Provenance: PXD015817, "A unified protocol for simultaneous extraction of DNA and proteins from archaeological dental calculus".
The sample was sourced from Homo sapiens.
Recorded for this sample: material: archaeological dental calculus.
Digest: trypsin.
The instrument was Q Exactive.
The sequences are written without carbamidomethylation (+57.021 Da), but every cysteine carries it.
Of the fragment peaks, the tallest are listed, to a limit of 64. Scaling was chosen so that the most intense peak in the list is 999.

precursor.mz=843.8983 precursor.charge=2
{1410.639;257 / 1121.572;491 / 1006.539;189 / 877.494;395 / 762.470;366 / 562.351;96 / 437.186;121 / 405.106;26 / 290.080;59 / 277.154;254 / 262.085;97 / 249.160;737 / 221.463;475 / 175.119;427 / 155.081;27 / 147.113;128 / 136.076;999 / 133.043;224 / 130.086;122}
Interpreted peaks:
mz,ion
130.086,y1-NH3
133.043,imm. C(cam)
136.076,imm. Y
147.113,y1
249.160,a2
262.085,internal CE-CO
277.154,b2
290.080,internal CE
405.106,internal CEN(+0.98)
437.186,b3
562.351,y5
762.470,y7
877.494,y8
1006.539,y9
1121.572,y10
1410.639,y12
Ranking: {"YICEN(+0.98)Q(+0.98)DSISSKLK": "very high, 99%"}
Chemical formula: C71H115N17O28S
Theoretical neutral mass: 1685.7818 Da
Bond coverage: 8 of 13
Source protein: Albumin (ALB, P02768)
Protein positions: 287-300
Precursor neutral mass: 1685.782 Da
Order not fixed by the main ion series: Y1-I2, S8-I9, S10-L13